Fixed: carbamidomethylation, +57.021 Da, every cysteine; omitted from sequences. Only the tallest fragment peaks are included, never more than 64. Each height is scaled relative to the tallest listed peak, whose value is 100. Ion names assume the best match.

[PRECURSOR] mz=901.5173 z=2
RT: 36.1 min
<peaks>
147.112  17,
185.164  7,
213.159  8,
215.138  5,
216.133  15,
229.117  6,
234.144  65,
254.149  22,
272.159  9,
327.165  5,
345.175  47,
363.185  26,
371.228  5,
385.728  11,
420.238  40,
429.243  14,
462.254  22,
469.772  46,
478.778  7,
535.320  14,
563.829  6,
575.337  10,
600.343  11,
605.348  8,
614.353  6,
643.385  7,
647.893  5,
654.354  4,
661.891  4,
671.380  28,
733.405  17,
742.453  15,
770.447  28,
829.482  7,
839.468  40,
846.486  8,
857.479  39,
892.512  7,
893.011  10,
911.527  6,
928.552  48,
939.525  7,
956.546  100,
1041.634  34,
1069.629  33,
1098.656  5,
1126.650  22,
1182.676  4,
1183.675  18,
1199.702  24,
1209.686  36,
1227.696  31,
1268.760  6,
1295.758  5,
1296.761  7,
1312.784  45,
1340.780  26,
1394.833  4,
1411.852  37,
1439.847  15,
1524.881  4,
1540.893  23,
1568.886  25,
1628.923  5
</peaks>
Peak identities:
147.112 → y1
234.144 → y2
363.185 → y3
462.254 → y4
575.337 → y5
733.405 → y7
846.486 → y8
600.343 → b6
671.380 → b7
770.447 → b8
857.479 → b9
429.243 → b9^2
956.546 → b10
478.778 → b10^2
1069.629 → b11
535.320 → b11^2
1126.650 → b12
563.829 → b12^2
1227.696 → b13
614.353 → b13^2
1340.780 → b14
1439.847 → b15
1568.886 → b16
216.133 → y2-H2O
345.175 → y3-H2O
654.354 → b7-NH3
839.468 → b9-H2O
420.238 → b9-H2O^2
939.525 → b10-NH3
469.772 → b10-H2O^2
1209.686 → b13-H2O
605.348 → b13-H2O^2
661.891 → b14-H2O^2
643.385 → a7
742.453 → a8
829.482 → a9
928.552 → a10
1041.634 → a11
1098.656 → a12
1199.702 → a13
1312.784 → a14
1411.852 → a15
1540.893 → a16
892.512 → precursor-H2O^2
893.011 → precursor-NH3^2
185.164 → int. VI-CO
213.159 → int. VI
215.138 → int. IT
229.117 → int. VE
254.149 → int. IGT-H2O
272.159 → int. IGT
371.228 → int. VIGT
Proposed peptide: RITTGAAVSVIGTLVESK
Assignment confidence: near certain
Modifications: none | Formula: C78H140N22O26 | Precursor error: -6.0 ppm | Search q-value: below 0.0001 | Order taken from the database: R1-A6

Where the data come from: The sample analysed here came from Flavobacterium johnsoniae UW101. Experimental condition: strain: UW101; material: soluble fraction; extract: SDS-PAGE gel bands, trypsin digest. Proteolytic enzyme: trypsin. Recorded on Orbitrap Fusion Lumos.